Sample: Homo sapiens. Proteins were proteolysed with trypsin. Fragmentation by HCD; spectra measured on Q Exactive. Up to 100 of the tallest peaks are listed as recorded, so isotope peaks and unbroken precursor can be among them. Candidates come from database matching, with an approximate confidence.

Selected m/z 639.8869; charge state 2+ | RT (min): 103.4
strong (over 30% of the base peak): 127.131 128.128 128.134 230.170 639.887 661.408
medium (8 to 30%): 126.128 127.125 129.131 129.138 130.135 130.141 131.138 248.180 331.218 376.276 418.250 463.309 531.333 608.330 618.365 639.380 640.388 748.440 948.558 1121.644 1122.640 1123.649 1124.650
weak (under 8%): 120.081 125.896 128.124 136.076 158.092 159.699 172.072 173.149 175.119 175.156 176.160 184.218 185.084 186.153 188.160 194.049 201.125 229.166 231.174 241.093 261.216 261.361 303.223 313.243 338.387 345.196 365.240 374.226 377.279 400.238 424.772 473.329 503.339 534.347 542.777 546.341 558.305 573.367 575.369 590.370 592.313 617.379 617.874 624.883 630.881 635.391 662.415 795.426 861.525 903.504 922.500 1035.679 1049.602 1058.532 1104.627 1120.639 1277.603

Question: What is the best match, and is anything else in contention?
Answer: [+229.1629]-TSLSPTSK[+229.1629]
Posterior probability: 0.99
Other contenders: -

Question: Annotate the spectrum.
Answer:
- 376.276: y1+
- 463.309: y2+
- 661.408: y4+
- 748.440: y5+
- 861.525: y6+
- 948.558: y7+
- 331.218: b1+
- 418.250: b2+
- 531.333: b3+
- 618.365: b4+
- 903.504: b7+
- 546.341: y3-H2O+
- 400.238: b2-H2O+
- 303.223: a1+
- 503.339: a3+
- 590.370: a4+
- 630.881: precursor-H2O++
- 639.887: precursor++
- 201.125: int(SL)
- 230.170: tag ion
- 126.128: reporter
- 127.125: reporter
- 127.131: reporter
- 128.124: reporter
- 128.128: reporter
- 128.134: reporter
- 129.131: reporter
- 129.138: reporter
- 130.135: reporter
- 130.141: reporter
- 131.138: reporter
- 231.174: tag ion 13C
- 377.279: y1+ 13C
- 640.388: precursor++ 13C
- 662.415: y4+ 13C

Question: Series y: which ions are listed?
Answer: y1, y2, y4, y5, y6 and y7.

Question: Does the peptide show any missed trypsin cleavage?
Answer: No missed cleavages.

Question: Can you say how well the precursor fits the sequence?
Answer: Compared with the calculated m/z (639.8871), the error amounts to -0.3 ppm.